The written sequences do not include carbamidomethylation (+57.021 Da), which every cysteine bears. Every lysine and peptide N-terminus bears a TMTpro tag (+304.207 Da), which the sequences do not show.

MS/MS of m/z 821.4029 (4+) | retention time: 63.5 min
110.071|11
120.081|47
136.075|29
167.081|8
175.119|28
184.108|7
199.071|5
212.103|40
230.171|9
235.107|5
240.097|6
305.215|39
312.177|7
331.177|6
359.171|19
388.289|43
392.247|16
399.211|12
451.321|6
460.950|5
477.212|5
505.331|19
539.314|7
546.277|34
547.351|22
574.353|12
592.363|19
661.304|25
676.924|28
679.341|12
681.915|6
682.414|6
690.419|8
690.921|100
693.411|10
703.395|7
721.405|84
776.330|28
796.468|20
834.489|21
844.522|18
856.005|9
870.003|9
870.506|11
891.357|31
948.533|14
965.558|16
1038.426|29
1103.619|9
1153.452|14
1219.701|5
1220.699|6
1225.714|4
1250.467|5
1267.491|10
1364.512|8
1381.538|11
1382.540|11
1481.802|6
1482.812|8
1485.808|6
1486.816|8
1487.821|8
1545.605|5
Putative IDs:
1. SLSEINKPNFYNNDFDDDFSHR (high)
Modified residues: only the fixed ones; Error: -1.5 ppm; Intensity explained: 76%; Bonds covered: 20 of 21; Protein's organism: Homo sapiens; Measured neutral mass: 3281.582 Da
Fragment matches:
110.071|11 (imm H)
120.081|47 (imm F)
136.075|29 (imm Y)
167.081|8 (?)
175.119|28 (y1+)
184.108|7 (int(PN-CO))
199.071|5 (?)
212.103|40 (int(PN))
230.171|9 (?)
235.107|5 (int(FS))
240.097|6 (?)
305.215|39 (intact tag)
312.177|7 (y2+)
331.177|6 (?)
359.171|19 (int(PNF))
388.289|43 (?)
392.247|16 (b1+)
399.211|12 (y3+)
451.321|6 (?)
460.950|5 (?)
477.212|5 (?)
505.331|19 (b2+)
539.314|7 (?)
546.277|34 (y4+)
547.351|22 (int(NK))
574.353|12 (b3-H2O+)
592.363|19 (b3+)
661.304|25 (y5+)
676.924|28 (?)
679.341|12 (?)
681.915|6 (b7-H2O++)
682.414|6 (b7-H2O++ isotope)
690.419|8 (?)
690.921|100 (b7++)
693.411|10 (a4+)
703.395|7 (b4-H2O+)
721.405|84 (b4+)
776.330|28 (y6+)
796.468|20 (b9++)
834.489|21 (b5+)
844.522|18 (?)
856.005|9 (?)
870.003|9 (b10++)
870.506|11 (b10++ isotope)
891.357|31 (y7+)
948.533|14 (b6+)
965.558|16 (?)
1038.426|29 (y8+)
1103.619|9 (?)
1153.452|14 (y9+)
1219.701|5 (?)
1220.699|6 (?)
1225.714|4 (?)
1250.467|5 (y10-NH3+)
1267.491|10 (y10+)
1364.512|8 (y11-NH3+)
1381.538|11 (y11+)
1382.540|11 (y11+ isotope)
1481.802|6 (?)
1482.812|8 (?)
1485.808|6 (?)
1486.816|8 (?)
1487.821|8 (?)
1545.605|5 (?)

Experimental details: Source organism: Homo sapiens. Experimental condition: material: cells. Proteolysis: trypsin. Dissociation method: HCD.